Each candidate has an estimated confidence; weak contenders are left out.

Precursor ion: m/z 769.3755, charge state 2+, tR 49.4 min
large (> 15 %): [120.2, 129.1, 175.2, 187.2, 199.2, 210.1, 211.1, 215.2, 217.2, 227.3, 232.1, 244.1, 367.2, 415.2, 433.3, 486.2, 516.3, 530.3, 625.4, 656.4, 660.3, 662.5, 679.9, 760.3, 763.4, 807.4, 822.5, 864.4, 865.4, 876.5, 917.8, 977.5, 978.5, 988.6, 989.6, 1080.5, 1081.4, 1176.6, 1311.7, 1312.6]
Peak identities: 175.2 y1; 516.3 y4; 660.3 y6; 807.4 y7; 864.4 y8; 977.5 y9; 1080.5 y10; 1311.7 y12; 227.3 b2; 199.2 a2; 656.4 b6-18 or y12(2+); 760.3 parent-18(2+); 120.2 imm F; 865.4 y8 13C; 978.5 y9 13C; 1081.4 y10 13C; 1312.6 y12 13C
Putative IDs:
* LLCQCLGFGSGHFR (very strong)
PTMs: none | Chemical formula: C68H104N20O17S2 | Calculated monoisotopic mass: 1536.7330 Da | Matched intensity: 45% | Cleavages seen: 8 of 13 | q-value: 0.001 | Protein's organism: Homo sapiens

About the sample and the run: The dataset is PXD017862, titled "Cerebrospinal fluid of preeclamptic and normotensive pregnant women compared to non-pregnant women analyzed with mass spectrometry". Species: Homo sapiens. The sample: material: cerebrospinal fluid. Digestion was done with trypsin. The spectra come from Orbitrap Fusion Lumos, and fragmentation was by HCD. Fragment tolerance: 0.5 m/z.